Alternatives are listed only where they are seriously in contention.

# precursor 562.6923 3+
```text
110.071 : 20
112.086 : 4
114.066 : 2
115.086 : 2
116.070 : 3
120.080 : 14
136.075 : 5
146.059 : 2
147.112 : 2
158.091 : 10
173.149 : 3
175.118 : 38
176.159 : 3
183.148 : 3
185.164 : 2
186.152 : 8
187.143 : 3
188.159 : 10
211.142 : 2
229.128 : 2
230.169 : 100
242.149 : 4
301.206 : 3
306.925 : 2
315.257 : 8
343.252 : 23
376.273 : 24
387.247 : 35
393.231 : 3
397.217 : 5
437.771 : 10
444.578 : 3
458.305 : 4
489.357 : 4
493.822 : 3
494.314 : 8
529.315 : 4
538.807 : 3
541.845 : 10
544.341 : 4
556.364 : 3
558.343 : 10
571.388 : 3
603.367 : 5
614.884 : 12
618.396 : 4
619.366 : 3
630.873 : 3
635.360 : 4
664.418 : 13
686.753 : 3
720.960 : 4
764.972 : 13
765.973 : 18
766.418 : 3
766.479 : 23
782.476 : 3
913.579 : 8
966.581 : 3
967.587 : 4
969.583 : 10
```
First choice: [TMT6plex]-AK[TMT6plex]DTIQLVIAR [secure]
Calculated mass: 1685.0605 Da
Precursor error: -3.2 ppm
Matched intensity: 48%
Bonds covered: 9 of 10
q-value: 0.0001
Protein's organism: Rattus norvegicus
Neutral mass: 1685.055 Da
Annotated peaks:
```text
110.071 : 20 (none)
112.086 : 4 (immonium R-NH3)
114.066 : 2 (none)
115.086 : 2 (none)
116.070 : 3 (none)
120.080 : 14 (none)
136.075 : 5 (none)
146.059 : 2 (none)
147.112 : 2 (none)
158.091 : 10 (y1-NH3)
173.149 : 3 (none)
175.118 : 38 (y1)
176.159 : 3 (none)
183.148 : 3 (none)
185.164 : 2 (none)
186.152 : 8 (none)
187.143 : 3 (none)
188.159 : 10 (none)
211.142 : 2 (none)
229.128 : 2 (y2-NH3)
230.169 : 100 (intact tag)
242.149 : 4 (none)
301.206 : 3 (b1)
306.925 : 2 (none)
315.257 : 8 (none)
343.252 : 23 (none)
376.273 : 24 (none)
387.247 : 35 (b3++)
393.231 : 3 (none)
397.217 : 5 (none)
437.771 : 10 (b4++)
444.578 : 3 (none)
458.305 : 4 (y4)
489.357 : 4 (none)
493.822 : 3 (none)
494.314 : 8 (b5++)
529.315 : 4 (none)
538.807 : 3 (none)
541.845 : 10 (none)
544.341 : 4 (none)
556.364 : 3 (none)
558.343 : 10 (b6++)
571.388 : 3 (y5)
603.367 : 5 (none)
614.884 : 12 (b7++)
618.396 : 4 (none)
619.366 : 3 (none)
630.873 : 3 (none)
635.360 : 4 (none)
664.418 : 13 (b8++)
686.753 : 3 (none)
720.960 : 4 (b9++)
764.972 : 13 (none)
765.973 : 18 (none)
766.418 : 3 (none)
766.479 : 23 (none)
782.476 : 3 (none)
913.579 : 8 (y8)
966.581 : 3 (none)
967.587 : 4 (none)
969.583 : 10 (none)
```

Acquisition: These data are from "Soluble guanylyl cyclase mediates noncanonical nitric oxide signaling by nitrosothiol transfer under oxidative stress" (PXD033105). Species in the dataset: Mus musculus and Rattus norvegicus. Enzyme: trypsin. Mass spectrometer: Q Exactive HF.